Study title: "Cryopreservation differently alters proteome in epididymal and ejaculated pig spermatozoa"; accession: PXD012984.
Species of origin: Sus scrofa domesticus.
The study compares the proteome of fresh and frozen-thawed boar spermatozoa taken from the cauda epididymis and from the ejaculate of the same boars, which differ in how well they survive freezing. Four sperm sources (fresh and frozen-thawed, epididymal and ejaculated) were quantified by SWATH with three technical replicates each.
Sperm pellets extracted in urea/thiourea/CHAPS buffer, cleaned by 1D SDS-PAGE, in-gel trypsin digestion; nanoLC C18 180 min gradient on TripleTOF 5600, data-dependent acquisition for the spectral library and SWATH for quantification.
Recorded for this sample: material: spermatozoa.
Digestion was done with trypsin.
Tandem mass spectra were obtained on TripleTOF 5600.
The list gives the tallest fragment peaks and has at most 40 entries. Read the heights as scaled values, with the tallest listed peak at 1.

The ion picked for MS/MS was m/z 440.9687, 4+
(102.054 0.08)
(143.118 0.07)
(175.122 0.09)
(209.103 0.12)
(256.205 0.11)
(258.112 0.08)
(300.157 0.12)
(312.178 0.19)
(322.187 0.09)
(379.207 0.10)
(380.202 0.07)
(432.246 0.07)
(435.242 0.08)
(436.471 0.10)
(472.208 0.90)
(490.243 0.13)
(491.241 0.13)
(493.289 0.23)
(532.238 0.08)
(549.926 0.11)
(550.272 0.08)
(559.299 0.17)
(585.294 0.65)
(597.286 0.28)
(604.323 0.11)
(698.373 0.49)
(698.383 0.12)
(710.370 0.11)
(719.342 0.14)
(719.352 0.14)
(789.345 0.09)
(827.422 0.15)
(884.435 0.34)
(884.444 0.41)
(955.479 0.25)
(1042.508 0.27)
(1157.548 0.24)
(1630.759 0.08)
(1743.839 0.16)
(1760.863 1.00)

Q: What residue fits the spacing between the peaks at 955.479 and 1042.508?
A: The match is serine (S): gap 87.029, residue mass 87.032.

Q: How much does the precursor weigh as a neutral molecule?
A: By the relation M = (m/z − 1.00728) × 4, M is 1759.846 Da.

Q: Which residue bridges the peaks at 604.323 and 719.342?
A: The gap amounts to 115.019; the matching residue is aspartate (D) at residue mass 115.027.

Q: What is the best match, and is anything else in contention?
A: LAHGPQDSAGELLC[Carbamidomethyl]HR
Conf.: 0.99
Next best: -

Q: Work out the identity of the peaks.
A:
102.054,Imm-E
175.122,y1
209.103,int. AH
300.157,int. GEL
312.178,y2
322.187,b3
379.207,b4
436.471,parent-H2O++++
472.208,y3
532.238,b11++
549.926,y15+++
585.294,y4
604.323,b6
698.373,y5
719.342,b7
789.345,b8-NH3
827.422,y6
884.444,y7
955.479,y8
1042.508,y9
1157.548,y10
1630.759,y15-NH3

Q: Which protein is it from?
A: Epididymis-specific alpha-mannosidase (MAN2B2, Q28949), residues 669 to 684; number of other genes with the same peptide: 1.

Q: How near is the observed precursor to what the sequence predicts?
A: Calculation gives m/z 440.9679, hence an error of +1.9 ppm.

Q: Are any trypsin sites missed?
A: None were missed.

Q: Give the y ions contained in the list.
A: y1, y2, y3, y4, y5, y6, y7, y8, y9, y10 and y15.